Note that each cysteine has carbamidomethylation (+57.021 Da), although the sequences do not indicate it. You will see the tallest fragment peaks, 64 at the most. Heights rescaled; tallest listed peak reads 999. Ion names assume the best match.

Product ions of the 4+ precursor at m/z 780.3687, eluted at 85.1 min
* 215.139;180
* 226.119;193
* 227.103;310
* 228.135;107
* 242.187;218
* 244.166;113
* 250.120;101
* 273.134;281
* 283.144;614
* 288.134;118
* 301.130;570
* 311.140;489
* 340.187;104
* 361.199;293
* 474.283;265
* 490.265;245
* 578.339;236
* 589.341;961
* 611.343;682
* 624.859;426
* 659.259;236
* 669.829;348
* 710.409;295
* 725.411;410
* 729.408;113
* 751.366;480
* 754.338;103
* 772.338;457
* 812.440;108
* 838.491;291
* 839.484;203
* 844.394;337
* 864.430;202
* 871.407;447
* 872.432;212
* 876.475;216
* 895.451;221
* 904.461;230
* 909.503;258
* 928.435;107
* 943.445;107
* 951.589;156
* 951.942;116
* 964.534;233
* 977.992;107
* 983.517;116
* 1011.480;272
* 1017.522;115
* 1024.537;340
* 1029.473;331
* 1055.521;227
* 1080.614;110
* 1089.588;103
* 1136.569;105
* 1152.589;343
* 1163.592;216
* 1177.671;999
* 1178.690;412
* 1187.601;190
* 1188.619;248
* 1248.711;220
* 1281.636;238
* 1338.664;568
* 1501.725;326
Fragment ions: y2 = 361.20; y3 = 474.28; y4 = 611.34; y5 = 710.41; y7 = 909.50; y8 = 1024.54; y9 = 1152.59; y10 = 1281.64; y11 = 1338.66; y11(2+) = 669.83; y12 = 1501.73; y12(2+) = 751.37; y13(2+) = 844.39; y15(2+) = 951.94; b2 = 301.13; b5 = 659.26; b6 = 772.34; b7 = 871.41; b8 = 928.44; b9 = 1029.47; y15-NH3(2+) = 943.45; b6-H2O = 754.34; b9-H2O = 1011.48; a2 = 273.13; int. TL = 215.14; int. TW = 288.13
Matches:
- HYPCTLVGTWNTWYGEQDQAVHLWR selected as M+1 [probable]
Modifications: only the fixed ones | Formula: C143H197N39O39S | Calculated mass: 3116.4352 Da | Share of listed intensity explained: 45% | Backbone bonds with an ion: 18 of 24

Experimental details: The origin of the sample is Homo sapiens. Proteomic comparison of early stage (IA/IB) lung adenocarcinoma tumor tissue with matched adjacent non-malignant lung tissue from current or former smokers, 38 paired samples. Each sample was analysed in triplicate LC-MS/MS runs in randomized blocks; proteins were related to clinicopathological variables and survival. Recorded for this sample: material: lung tissue; clinical group: lung adenocarcinoma tumor; method: nanoLC-MS/MS, Q Exactive Plus, data-dependent, label-free. Digestion protease: trypsin. The method of fragmentation was HCD.